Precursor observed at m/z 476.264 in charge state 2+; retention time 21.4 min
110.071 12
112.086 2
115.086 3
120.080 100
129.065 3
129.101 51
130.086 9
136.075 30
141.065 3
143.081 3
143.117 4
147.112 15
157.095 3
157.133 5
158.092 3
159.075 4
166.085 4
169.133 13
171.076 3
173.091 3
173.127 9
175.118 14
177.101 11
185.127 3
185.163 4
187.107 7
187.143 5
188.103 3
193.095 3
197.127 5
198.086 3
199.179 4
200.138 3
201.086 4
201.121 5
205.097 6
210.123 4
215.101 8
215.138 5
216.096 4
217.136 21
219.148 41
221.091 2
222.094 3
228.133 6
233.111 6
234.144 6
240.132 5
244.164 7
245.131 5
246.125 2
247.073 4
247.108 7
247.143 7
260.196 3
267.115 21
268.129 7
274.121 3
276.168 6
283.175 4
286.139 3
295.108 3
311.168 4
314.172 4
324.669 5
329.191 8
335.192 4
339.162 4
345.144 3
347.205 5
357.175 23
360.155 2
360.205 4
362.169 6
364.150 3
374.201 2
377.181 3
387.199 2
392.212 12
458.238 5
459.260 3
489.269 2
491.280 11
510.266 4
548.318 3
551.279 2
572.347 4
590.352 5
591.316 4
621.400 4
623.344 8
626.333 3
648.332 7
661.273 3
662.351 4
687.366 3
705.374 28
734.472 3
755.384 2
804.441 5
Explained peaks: imm(F) 120.08, y1-H2O 129.10, a2 219.15, y7 705.37, y1 147.11, y4 392.21, y5 491.28, y1-NH3 130.09, b2 247.14, y2 234.14, b3 362.17, y8 804.44, y6 590.35, internal VDV 314.17, y3 335.19, y7-H2O 687.37, y4-H2O 374.20
Putative peptide: FVDVVGTSK [highly likely]
Modifications: none; Elemental formula: C43H70N10O14; Monoisotopic mass: 950.5073 Da; Intensity explained: 41%; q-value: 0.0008; Order not fixed by the main ion series: none

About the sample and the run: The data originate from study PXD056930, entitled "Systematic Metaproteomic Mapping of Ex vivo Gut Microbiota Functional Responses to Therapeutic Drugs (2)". Ex vivo fecal microbiota cultured with drugs; proteins trypsin-digested; label-free nanoLC-MS/MS on C18 tip column, 1 h gradient, Orbitrap Exploris 480, DDA top-15 HCD. Sample details: organism: human gut metagenome; material: feces (ex vivo cultured gut microbiota). Digestion was done with trypsin. Acquisition: HCD on Orbitrap Exploris 480.